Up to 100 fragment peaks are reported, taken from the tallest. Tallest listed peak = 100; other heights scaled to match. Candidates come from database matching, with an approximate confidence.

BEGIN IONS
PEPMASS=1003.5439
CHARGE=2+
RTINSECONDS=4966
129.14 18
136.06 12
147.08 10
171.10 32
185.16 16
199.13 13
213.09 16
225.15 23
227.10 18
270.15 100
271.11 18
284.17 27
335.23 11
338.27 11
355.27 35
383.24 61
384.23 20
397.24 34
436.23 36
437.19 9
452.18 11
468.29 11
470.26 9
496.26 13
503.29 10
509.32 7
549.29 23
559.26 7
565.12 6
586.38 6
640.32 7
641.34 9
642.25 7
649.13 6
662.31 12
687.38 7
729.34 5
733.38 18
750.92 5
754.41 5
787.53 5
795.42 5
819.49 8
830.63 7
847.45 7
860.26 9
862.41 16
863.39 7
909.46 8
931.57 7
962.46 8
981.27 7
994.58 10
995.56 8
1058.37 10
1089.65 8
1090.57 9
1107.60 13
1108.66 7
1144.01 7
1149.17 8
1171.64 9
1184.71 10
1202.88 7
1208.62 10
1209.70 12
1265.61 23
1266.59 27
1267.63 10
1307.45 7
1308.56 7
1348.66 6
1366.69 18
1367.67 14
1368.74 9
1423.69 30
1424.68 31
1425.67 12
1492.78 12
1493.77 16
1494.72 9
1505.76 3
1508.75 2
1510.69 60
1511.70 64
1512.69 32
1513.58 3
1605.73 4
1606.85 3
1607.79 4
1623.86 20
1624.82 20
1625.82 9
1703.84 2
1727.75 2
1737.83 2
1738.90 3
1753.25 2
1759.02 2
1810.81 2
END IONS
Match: VAVLISGTGTNMEALITSTK (0.99)
Modified residues: none; Calculated mass: 2005.0765 Da; Protein match: Trifunctional purine biosynthetic protein adenosine-3 (gart.L, A0A1L8HCS3); Protein's organism: Xenopus laevis; Order taken from the database: V1-A2, N11-M12
Peak identities: 147.08: y_1; 335.23: y_3; 436.23: y_4; 549.29: y_5; 662.31: y_6; 733.38: y_7; 862.41: y_8; 1107.60: y_10; 1208.62: y_11; 1265.61: y_12; 1366.69: y_13; 1423.69: y_14; 1510.69: y_15; 1623.86: y_16; 171.10: b_2; 270.15: b_3; 383.24: b_4; 496.26: b_5; 640.32: b_7; 1759.02: b_18; 129.14: y_1-18; 1090.57: y_10-17; 1348.66: y_13-18; 1492.78: y_15-18; 1493.77: y_15-17; 1605.73: y_16-18; 909.46: y_18-18^2; 355.27: a_4; 468.29: a_5; 994.58: prec-18^2; 384.23: b_4 M+1; 437.19: y_4 M+1; 863.39: y_8 M+1; 1108.66: y_10 M+1; 1367.67: y_13 M+1; 1424.68: y_14 M+1; 1494.72: y_15-17 M+1; 1511.70: y_15 M+1; 1624.82: y_16 M+1

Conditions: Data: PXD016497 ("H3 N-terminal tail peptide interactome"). The sample was prepared from Xenopus laevis. Sample conditions: material: egg extract; extract: biotinylated H3.3 N-terminal tail peptide pull-down, streptavidin beads. enzyme=trypsin. Fragmentation by HCD; spectra measured on Orbitrap Fusion. Fragment tolerance: 0.5 m/z.